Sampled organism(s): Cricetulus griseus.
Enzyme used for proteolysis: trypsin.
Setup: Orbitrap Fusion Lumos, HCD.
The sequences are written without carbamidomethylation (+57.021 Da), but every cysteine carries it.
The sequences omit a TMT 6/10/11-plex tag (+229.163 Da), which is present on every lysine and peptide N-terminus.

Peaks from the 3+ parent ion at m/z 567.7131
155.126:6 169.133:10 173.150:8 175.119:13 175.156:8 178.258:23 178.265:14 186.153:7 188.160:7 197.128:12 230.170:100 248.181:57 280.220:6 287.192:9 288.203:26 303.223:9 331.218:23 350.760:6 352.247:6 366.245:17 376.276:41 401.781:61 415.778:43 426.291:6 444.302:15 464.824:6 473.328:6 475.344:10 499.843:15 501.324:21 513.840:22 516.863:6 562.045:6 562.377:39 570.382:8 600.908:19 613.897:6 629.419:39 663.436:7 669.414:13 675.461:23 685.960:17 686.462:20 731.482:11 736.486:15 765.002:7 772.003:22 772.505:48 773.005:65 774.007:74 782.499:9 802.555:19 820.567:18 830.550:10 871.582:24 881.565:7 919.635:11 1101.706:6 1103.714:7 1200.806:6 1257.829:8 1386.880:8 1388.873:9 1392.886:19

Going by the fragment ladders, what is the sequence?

With a charge of 3+, the precursor at m/z 567.7131 amounts to 1700.117 Da as a neutral molecule.

y series, read from the C-terminus, beginning at water plus a proton (19.018):
y1 376.276: +357.258 = K(+229.16)
y3 820.567: +444.291 = a gap that may be K(+229.16) + S (this step gives no order)
y4 919.635: +99.068 = V
y(n) 1200.806: +281.171 = a gap, left open
y(n) 1257.829: +57.023 = G
What remains between the final y ion and the whole peptide (MH+)? 443.30 = a gap that may be L/I + T, after taking off the terminal +229.16 (this step gives no order)

With a proton (1.007) as the starting point, the b ladder from the N-terminus reads:
b1 331.218: +330.211 = T with the terminal +229.16
b2 444.302: +113.084 = L/I
b3 501.324: +57.022 = G
b5 669.414: +168.090 = a gap that may be A + P (this step gives no order)
b6 782.499: +113.085 = L/I
b7 881.565: +99.066 = V
MH+ - H2O - last b ion: 801.55 = a gap, left open

Putting the steps together: TLG{168.090}LV{444.291}K. This is not a full sequence. L stands for leucine or isoleucine, which have the same mass.

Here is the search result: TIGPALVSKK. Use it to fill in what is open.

The gap of 168.090 is PA, calculated 168.090.
The gap of 444.291 is SK(+229.16), calculated 444.290.
Calculated mass 1700.117 Da; observed 1700.117 Da.

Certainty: 99%
Assigned peaks:
ion	m/z
tag ion	230.170
y3-H2O++	401.781
y1	376.276
y8++	629.419
b1	331.218
b3	501.324
y9++ M+1	686.462
y3-H2O	802.555
y7++	600.908
y3	820.567
y9++	685.960
b2	444.302
b5	669.414
y4	919.635
a1	303.223
b6	782.499
y8	1257.829
b9++	663.436
b7	881.565
b2-H2O	426.291
a3	473.328
y5++	516.863
y7	1200.806